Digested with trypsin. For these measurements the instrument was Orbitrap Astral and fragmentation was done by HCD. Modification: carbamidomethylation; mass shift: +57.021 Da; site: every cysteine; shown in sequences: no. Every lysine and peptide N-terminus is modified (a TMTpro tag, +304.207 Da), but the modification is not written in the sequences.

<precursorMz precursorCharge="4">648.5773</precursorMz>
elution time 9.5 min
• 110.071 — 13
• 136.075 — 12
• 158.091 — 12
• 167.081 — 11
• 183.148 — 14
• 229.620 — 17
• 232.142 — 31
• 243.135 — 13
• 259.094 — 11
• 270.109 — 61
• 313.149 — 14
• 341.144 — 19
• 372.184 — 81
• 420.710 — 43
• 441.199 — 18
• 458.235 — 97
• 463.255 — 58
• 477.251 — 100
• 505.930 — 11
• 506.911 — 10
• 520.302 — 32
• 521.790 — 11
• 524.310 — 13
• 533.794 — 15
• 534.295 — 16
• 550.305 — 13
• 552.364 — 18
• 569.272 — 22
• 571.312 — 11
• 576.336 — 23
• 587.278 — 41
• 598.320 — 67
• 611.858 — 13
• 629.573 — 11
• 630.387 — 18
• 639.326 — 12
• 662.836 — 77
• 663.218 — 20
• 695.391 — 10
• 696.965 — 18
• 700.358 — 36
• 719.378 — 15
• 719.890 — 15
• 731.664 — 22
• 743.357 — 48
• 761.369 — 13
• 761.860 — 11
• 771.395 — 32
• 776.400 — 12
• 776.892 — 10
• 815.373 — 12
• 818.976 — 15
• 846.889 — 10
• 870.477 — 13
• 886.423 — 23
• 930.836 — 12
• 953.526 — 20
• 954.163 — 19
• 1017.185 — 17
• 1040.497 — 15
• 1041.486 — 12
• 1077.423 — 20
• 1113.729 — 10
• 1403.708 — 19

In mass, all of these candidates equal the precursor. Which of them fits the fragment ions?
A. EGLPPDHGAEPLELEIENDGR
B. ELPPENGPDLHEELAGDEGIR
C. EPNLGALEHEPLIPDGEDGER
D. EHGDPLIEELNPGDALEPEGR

EHGDPLIEELNPGDALEPEGR (D). b and y ions with a match: 1 for A, 1 for B, 1 for C and 18 for D.

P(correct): 99%
Peaks accounted for: 232.142 y2, 458.235 y4, 229.620 y4^2, 587.278 y5, 700.358 y6, 771.395 y7, 886.423 y8, 1040.497 y10, 571.312 b2, 743.357 b4, 372.184 b4^2, 420.710 b5^2, 477.251 b6^2, 533.794 b7^2, 598.320 b8^2, 662.836 b9^2, 719.378 b10^2, 776.400 b11^2, 158.091 y1-17, 243.135 IE internal, 259.094 EE internal, 270.109 GDP internal, 341.144 PGDA internal, 695.391 PLIEEL internal, 110.071 immonium H, 534.295 b7^2 iso1